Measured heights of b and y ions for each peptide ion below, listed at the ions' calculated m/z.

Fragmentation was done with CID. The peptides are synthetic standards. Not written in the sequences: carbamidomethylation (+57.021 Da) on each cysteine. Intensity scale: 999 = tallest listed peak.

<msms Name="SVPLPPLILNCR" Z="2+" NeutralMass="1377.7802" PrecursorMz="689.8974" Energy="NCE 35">
<mz_values>397.245 491.779 562.277 596.847 885.497 982.550 1192.687</mz_values>
<intensity_values>30 420 10 999 10 200 20</intensity_values>
<label>"b4" "y8^2" "y4" "y10^2" "y7" "y8" "y10"</label>
</msms>

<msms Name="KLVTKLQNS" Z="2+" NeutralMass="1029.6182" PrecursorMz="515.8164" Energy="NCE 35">
<mz_values>220.093 242.186 341.255 342.244 348.151 406.274 442.302 451.769 461.235 463.295 570.397 589.330 683.481 690.378 789.446 811.540 902.531</mz_values>
<intensity_values>70 150 190 30 40 60 150 30 70 90 120 140 120 519 999 170 759</intensity_values>
<label>"y2" "b2" "b3" "b6^2" "y3" "b7^2" "b4" "y8^2" "y4" "b8^2" "b5" "y5" "b6" "y6" "y7" "b7" "y8"</label>
</msms>

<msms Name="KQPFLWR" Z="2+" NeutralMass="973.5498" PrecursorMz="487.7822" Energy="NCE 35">
<mz_values>175.119 257.161 359.705 361.198 423.735 474.282 621.351 718.404 846.462</mz_values>
<intensity_values>20 70 10 80 30 20 20 999 220</intensity_values>
<label>"y1" "b2" "y5^2" "y2" "y6^2" "y3" "y4" "y5" "y6"</label>
</msms>

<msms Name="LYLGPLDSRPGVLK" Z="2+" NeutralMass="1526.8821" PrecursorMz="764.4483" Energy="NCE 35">
<mz_values>260.197 277.155 390.239 447.260 513.340 541.322 544.313 569.833 585.319 626.375 634.854 657.397 669.441 691.396 707.906 756.473 772.424 871.500 984.584 1015.557 1081.636 1138.658 1251.742 1268.700 1381.784</mz_values>
<intensity_values>20 80 20 30 140 240 20 470 10 999 60 50 30 70 140 639 50 110 30 170 290 310 120 70 100</intensity_values>
<label>"y2" "b2" "b3" "b4" "y5" "y10^2" "b5" "y11^2" "b11^2" "y12^2" "b12^2" "b6" "y6" "b13^2" "y13^2" "y7" "b7" "y8" "y9" "b9" "y10" "y11" "y12" "b12" "b13"</label>
</msms>

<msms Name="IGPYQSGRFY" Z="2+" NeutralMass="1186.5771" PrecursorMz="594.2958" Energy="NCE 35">
<mz_values>329.150 431.229 460.717 485.251 503.759 509.243 537.754 542.272 559.287 629.304 757.363 859.442 920.426 1017.479 1074.500</mz_values>
<intensity_values>40 20 10 20 50 999 200 130 40 230 140 50 40 40 50</intensity_values>
<label>"y2" "b4" "y7^2" "y3" "b9^2" "y8^2" "y9^2" "y4" "b5" "y5" "y6" "b8" "y7" "y8" "y9"</label>
</msms>

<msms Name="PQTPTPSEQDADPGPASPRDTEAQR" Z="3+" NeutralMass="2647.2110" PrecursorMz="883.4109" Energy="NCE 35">
<mz_values>327.166 604.305 691.345 784.377 1062.483 1081.480 1113.007 1152.517 1161.533 1212.057 1267.544 1381.682</mz_values>
<intensity_values>30 30 999 30 70 20 10 20 320 170 200 70</intensity_values>
<label>"b3" "y5" "y13^2" "y15^2" "y20^2" "b10" "y21^2" "b11" "y22^2" "y23^2" "b12" "y13"</label>
</msms>